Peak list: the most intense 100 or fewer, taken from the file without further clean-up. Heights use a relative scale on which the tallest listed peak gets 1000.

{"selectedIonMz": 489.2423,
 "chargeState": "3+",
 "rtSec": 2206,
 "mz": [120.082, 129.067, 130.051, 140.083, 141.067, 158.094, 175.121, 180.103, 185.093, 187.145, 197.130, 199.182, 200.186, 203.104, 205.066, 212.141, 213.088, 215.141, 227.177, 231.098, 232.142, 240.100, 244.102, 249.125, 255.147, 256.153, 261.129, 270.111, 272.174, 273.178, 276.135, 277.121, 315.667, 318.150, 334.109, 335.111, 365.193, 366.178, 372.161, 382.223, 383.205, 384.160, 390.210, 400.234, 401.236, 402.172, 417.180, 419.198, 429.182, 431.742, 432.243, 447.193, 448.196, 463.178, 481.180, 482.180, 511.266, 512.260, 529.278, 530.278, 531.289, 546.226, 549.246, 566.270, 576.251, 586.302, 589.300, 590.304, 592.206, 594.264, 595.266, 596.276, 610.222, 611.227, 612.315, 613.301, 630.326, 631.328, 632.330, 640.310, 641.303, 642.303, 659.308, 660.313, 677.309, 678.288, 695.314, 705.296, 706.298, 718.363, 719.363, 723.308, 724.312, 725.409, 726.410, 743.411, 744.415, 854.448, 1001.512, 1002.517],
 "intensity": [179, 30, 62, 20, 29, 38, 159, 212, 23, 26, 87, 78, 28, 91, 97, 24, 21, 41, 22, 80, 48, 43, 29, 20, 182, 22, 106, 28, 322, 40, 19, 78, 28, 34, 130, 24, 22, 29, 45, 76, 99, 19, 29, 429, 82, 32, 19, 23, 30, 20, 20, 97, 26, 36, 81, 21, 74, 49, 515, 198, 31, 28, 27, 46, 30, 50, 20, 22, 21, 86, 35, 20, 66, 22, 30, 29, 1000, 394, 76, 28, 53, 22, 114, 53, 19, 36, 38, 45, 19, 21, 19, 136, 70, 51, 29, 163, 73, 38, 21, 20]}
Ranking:
  IM(+15.99)GEFEITEQPR - 99%
PTMs: oxidation on M2; Formula: C63H100N16O22S; Calculated mass: 1464.6919 Da; Precursor mass error: +9.0 ppm; Intensity explained: 79%; Backbone bonds with an ion: 10 of 11; Source protein: Protein OSCP1 (OSCP1, Q8WVF1); Protein positions: 362-373; Species: Homo sapiens; Residues the ladder does not order: I1-M2
Peak identities: 175.121 (y_1), 272.174 (y_2), 400.234 (y_3), 529.278 (y_4), 630.326 (y_5), 315.667 (y_5^2+), 743.411 (y_6), 261.129 (b_2), 318.150 (b_3), 447.193 (b_4), 594.264 (b_5), 723.308 (b_6), 158.094 (y_1-NH3), 255.147 (y_2-NH3), 382.223 (y_3-H2O), 383.205 (y_3-NH3), 511.266 (y_4-H2O), 612.315 (y_5-H2O), 613.301 (y_5-NH3), 854.448 (y_7-H2O), 1001.512 (y_8-H2O), 566.270 (y_9-NH3^2+), 197.130 (b_2-CH4SO), 429.182 (b_4-H2O), 576.251 (b_5-H2O), 659.308 (b_6-CH4SO), 705.296 (b_6-H2O), 419.198 (a_4), 695.314 (a_6), 187.145 (int. IT-CO), 203.104 (int. TE-CO), 205.066 (int. M(+15.99)G), 213.088 (int. TE-H2O), 215.141 (int. IT), 231.098 (int. TE), 249.125 (int. EF-CO), 277.121 (int. EF), 334.109 (int. M(+15.99)GE), 481.180 (int. M(+15.99)GEF), 120.082 (imm F), 256.153 (y_2-NH3 13C), 273.178 (y_2 13C), 335.111 (int. M(+15.99)GE 13C), 401.236 (y_3 13C), 448.196 (b_4 13C), 482.180 (int. M(+15.99)GEF 13C), 530.278 (y_4 13C), 595.266 (b_5 13C), 631.328 (y_5 13C), 632.330 (y_5 13C2), 660.313 (b_6-CH4SO 13C), 706.298 (b_6-H2O 13C), 724.312 (b_6 13C), 744.415 (y_6 13C), 1002.517 (y_8-H2O 13C)

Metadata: Organism: Homo sapiens. Protease used: trypsin. Peptide fragmentation: HCD.